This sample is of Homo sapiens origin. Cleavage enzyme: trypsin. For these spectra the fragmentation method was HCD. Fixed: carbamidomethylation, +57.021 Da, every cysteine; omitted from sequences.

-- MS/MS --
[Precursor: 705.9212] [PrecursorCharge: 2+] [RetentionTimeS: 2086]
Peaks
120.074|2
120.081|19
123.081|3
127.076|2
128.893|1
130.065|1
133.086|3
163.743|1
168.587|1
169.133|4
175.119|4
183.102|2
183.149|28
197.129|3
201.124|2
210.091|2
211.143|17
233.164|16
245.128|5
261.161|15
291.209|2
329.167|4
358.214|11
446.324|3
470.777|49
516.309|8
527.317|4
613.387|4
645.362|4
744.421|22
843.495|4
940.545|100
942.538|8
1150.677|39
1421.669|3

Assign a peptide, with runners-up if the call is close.
FLPLPVVQ(+0.98)LLDR (confidence 99%)

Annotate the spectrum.
175.119 [y(1)+]; 516.309 [y(4)+]; 645.362 [y(5)+]; 744.421 [y(6)+]; 843.495 [y(7)+]; 940.545 [y(8)+]; 470.777 [y(8)++]; 527.317 [y(9)++]; 1150.677 [y(10)+]; 261.161 [b(2)+]; 358.214 [b(3)+]; 233.164 [a(2)+]; 169.133 [int PV-CO]; 183.149 [int LP-CO]; 197.129 [int PV]; 211.143 [int LP]; 120.081 [Imm-F]

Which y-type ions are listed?
y1, y4, y5, y6, y7, y8, y9 and y10.

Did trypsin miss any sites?
No site was missed.